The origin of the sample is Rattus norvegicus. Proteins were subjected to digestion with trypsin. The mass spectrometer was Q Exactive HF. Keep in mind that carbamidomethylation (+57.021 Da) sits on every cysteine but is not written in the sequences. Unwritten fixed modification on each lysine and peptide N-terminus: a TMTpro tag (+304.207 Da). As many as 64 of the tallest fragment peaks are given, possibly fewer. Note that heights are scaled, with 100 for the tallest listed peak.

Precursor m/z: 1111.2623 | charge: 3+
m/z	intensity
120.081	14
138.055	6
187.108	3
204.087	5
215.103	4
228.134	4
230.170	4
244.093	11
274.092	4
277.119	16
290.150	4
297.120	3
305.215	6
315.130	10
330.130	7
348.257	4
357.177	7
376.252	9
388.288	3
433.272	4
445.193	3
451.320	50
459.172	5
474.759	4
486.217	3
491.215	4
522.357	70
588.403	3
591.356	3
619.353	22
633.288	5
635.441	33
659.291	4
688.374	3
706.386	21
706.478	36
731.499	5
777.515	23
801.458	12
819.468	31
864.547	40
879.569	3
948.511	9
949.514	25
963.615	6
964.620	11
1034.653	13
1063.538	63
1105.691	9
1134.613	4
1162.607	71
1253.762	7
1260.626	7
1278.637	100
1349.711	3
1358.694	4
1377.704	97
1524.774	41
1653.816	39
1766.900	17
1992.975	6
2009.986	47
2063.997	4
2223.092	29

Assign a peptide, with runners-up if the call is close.
AGWSLEDVDVFEINEAFAAVSAAIAK - 0.99

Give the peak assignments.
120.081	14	F immonium
138.055	6	?
187.108	3	int(VS)
204.087	5	?
215.103	4	int(DV)
228.134	4	int(IN)
230.170	4	?
244.093	11	int(NE)
274.092	4	?
277.119	16	int(FE)
290.150	4	int(AFA)
297.120	3	int(NEA-H2O)
305.215	6	cleaved tag
315.130	10	int(NEA)
330.130	7	int(DVD)
348.257	4	a_1
357.177	7	int(EIN)
376.252	9	b_1
388.288	3	?
433.272	4	b_2
445.193	3	int(SLED)
451.320	50	y_1
459.172	5	int(EDVD)
474.759	4	?
486.217	3	int(EINE)
491.215	4	int(DVFE)
522.357	70	y_2
588.403	3	?
591.356	3	a_3
619.353	22	b_3
633.288	5	?
635.441	33	y_3
659.291	4	?
688.374	3	b_4-H2O
706.386	21	b_4
706.478	36	y_4
731.499	5	?
777.515	23	y_5
801.458	12	b_5-H2O
819.468	31	b_5
864.547	40	y_6
879.569	3	?
948.511	9	b_6
949.514	25	?
963.615	6	y_7
964.620	11	?
1034.653	13	y_8
1063.538	63	b_7
1105.691	9	y_9
1134.613	4	a_8
1162.607	71	b_8
1253.762	7	?
1260.626	7	?
1278.637	100	?
1349.711	3	?
1358.694	4	b_10-H2O
1377.704	97	?
1524.774	41	?
1653.816	39	?
1766.900	17	?
1992.975	6	?
2009.986	47	?
2063.997	4	?
2223.092	29	?

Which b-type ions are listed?
b1, b2, b3, b4, b5, b6, b7 and b8.

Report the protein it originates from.
Acetyl-CoA acetyltransferase, cytosolic (Acat2, Q5XI22), residues 308 to 333; the same sequence is also encoded elsewhere (other genes: 1).